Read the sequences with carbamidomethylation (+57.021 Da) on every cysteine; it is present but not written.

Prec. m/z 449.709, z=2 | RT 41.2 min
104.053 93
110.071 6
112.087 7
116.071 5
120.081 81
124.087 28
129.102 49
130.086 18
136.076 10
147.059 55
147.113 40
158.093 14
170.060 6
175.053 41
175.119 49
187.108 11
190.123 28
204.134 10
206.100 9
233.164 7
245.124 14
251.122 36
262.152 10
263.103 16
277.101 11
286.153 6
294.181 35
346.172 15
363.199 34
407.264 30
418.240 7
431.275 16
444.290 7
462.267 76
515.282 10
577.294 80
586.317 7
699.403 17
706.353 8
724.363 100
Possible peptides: {"(+43.01)-MFDVTSR": "firm"}
Monoisotopic mass: 897.4015 Da
Bonds covered: 6 of 6
Source protein: GTP-binding nuclear protein Ran (RAN, P62826)
Observed mass: 897.403 Da
Order not fixed by the main ion series: none
What each peak is: 104.053 Imm-M; 112.087 Imm-R-NH3; 120.081 Imm-F; 147.059 a1; 158.093 y1-NH3; 175.053 b1; 175.119 y1; 245.124 y2-NH3; 262.152 y2; 263.103 int(FD); 346.172 y3-NH3; 363.199 y3; 462.267 y4; 577.294 y5; 706.353 y6-H2O; 724.363 y6

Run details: The biological material was derived from Homo sapiens. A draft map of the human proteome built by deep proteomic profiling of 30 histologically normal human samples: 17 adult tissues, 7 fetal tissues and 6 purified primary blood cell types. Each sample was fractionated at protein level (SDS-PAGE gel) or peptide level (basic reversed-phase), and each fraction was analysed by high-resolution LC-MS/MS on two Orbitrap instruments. The sample: clinical group: histologically normal; time: adult; material: CD4+ T cells; extract: basic reversed-phase peptide fractionation; method: basic reversed-phase fractionation, LTQ Orbitrap Velos; fraction: 07. These are HCD spectra.